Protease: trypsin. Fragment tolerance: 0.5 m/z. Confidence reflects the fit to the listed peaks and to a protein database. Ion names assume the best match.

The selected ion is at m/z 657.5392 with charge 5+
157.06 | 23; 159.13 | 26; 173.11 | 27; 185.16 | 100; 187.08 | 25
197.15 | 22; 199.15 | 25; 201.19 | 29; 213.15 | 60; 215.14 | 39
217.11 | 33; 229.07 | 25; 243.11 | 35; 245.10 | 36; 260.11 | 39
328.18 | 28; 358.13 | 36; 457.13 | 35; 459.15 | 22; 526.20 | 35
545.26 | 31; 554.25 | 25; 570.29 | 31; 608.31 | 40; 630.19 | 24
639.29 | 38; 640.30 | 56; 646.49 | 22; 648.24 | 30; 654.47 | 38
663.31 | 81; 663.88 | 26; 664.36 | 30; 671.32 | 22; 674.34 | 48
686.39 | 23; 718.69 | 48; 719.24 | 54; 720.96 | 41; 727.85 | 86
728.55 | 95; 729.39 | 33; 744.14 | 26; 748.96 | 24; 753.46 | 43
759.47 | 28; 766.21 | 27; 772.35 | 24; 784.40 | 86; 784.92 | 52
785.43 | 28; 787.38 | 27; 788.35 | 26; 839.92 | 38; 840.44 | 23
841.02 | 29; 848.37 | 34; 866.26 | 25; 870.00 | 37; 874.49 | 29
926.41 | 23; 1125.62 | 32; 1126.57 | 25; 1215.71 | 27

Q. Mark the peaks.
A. 640.30: y5; 753.46: y6 +L; 1125.62: y9 +NEE; 663.31: y11²⁺ +SL; 727.85: y12²⁺ +E; 848.37: y14²⁺ +QI; 213.15: b2 +VL; 328.18: b3 +D; 457.13: b4 +E; 229.07: b4²⁺; 570.29: b5 +L; 671.32: b6 +T; 784.40: b7 +L; 1215.71: b11; 608.31: b11²⁺; 185.16: a2; 1126.57: y9 13C

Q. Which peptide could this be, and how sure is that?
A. VLDELTLSKTDLEMQIESLNEELAYMKK, 99%

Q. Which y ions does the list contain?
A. y5, y6, y9, y11, y12 and y14.

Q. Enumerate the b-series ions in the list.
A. b2, b3, b4, b5, b6, b7 and b11.